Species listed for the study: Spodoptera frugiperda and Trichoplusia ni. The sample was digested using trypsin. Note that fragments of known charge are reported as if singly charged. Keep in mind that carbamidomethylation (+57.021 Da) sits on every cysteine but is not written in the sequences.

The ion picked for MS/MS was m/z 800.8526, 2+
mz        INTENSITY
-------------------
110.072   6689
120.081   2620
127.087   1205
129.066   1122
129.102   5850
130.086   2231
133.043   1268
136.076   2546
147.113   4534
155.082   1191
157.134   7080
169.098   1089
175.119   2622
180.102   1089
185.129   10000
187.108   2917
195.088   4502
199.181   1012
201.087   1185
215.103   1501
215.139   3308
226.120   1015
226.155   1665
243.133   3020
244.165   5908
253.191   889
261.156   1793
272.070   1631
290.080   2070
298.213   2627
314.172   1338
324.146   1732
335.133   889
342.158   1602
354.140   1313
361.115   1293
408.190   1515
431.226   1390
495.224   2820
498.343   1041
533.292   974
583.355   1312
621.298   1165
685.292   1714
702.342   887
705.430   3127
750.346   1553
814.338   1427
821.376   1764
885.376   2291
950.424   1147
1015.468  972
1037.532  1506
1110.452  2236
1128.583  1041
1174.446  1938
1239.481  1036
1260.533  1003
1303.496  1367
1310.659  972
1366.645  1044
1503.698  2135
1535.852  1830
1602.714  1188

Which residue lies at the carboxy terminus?
Lysine (K).

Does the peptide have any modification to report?
Yes. To be listed: oxidation to kynurenine on W9 and oxidation on M11.

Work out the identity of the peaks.
147.113 (y1 +K); 261.156 (y2 +N); 408.190 (y3 +M(ox)); 495.224 (y4 +S); 685.292 (y5 +W(kyn)); 814.338 (y6 +E); 885.376 (y7 +A); 1174.446 (y9 +CE); 1303.496 (y10 +E); 185.129 (b2 +AL); 298.213 (b3 +L); 129.102 (y1-H2O); 130.086 (y1-NH3); 431.226 (y4-CH4SO); 621.298 (y5-CH4SO); 750.346 (y6-CH4SO); 821.376 (y7-CH4SO); 950.424 (y8-CH4SO); 1110.452 (y9-CH4SO); 157.134 (a2); 361.115 (internal-CEA); 133.043 (immonium C(cam))

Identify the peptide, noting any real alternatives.
ALLECEAEW(kyn)SM(ox)NK
ID confidence: probable, 90%

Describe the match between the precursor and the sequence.
Calc. m/z 800.8527, error -0.2 ppm.

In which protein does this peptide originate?
CWF19-like protein 2 homolog (LOC118281908, A0A9R0EUH4, Spodoptera frugiperda), residues 511 to 523; the same sequence is also encoded elsewhere (other genes: 2).

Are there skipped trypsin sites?
No missed cleavages.